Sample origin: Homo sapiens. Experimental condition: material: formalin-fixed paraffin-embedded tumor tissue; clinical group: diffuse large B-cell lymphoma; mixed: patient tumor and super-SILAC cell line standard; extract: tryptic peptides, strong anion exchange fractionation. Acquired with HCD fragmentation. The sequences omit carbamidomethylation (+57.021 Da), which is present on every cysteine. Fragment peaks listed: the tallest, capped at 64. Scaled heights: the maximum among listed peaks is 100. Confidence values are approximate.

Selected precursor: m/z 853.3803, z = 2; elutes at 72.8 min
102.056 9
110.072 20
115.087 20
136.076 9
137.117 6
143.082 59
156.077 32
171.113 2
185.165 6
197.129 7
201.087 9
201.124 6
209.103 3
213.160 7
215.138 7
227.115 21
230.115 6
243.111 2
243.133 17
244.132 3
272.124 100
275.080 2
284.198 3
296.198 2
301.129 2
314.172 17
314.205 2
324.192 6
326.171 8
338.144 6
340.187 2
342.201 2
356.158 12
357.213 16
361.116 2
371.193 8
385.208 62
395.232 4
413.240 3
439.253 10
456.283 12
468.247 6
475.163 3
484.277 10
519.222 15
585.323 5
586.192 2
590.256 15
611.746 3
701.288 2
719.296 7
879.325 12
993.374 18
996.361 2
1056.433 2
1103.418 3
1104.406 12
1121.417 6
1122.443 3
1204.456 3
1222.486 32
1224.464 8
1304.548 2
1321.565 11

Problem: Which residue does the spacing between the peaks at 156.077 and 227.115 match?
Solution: The gap is 71.038, which matches alanine (A), residue mass 71.037.

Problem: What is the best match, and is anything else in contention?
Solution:
* AAELVTQNCEAYEAH [99%]

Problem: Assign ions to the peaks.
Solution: 156.077 [y1 +H] | 227.115 [y2 +A] | 356.158 [y3 +E] | 519.222 [y4 +Y] | 590.256 [y5 +A] | 719.296 [y6 +E] | 879.325 [y7 +C] | 993.374 [y8 +N] | 1222.486 [y10 +TQ] | 611.746 [y10++] | 1321.565 [y11 +V] | 143.082 [b2 +AA] | 272.124 [b3 +E] | 385.208 [b4 +L] | 484.277 [b5 +V] | 585.323 [b6 +T] | 209.103 [y2-H2O] | 338.144 [y3-H2O] | 701.288 [y6-H2O] | 1103.418 [y9-H2O] | 1104.406 [y9-NH3] | 1204.456 [y10-H2O] | 115.087 [a2] | 244.132 [a3] | 357.213 [a4] | 456.283 [a5] | 185.165 [internal LV-CO] | 201.087 [internal AE] | 201.124 [internal VT] | 213.160 [internal LV] | 215.138 [internal EL-CO] | 230.115 [internal TQ] | 243.111 [internal QN] | 243.133 [internal EL] | 275.080 [internal NC] | 314.172 [internal AEL] | 324.192 [internal ELV-H2O] | 342.201 [internal ELV] | 361.116 [internal CEA] | 413.240 [internal AELV] | 475.163 [internal NCEA] | 102.056 [immonium E] | 110.072 [immonium H] | 136.076 [immonium Y]

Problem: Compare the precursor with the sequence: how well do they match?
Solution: The theoretical value, m/z 853.3780, yields a relative error of +2.8 ppm.

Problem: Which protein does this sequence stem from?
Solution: Selenocysteine lyase (SCLY, Q96I15), residues 308 to 322.

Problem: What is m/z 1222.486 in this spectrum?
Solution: m/z 1222.486 is due to y10, that is, the last 10 residues (TQNCEAYEAH), charge 1+.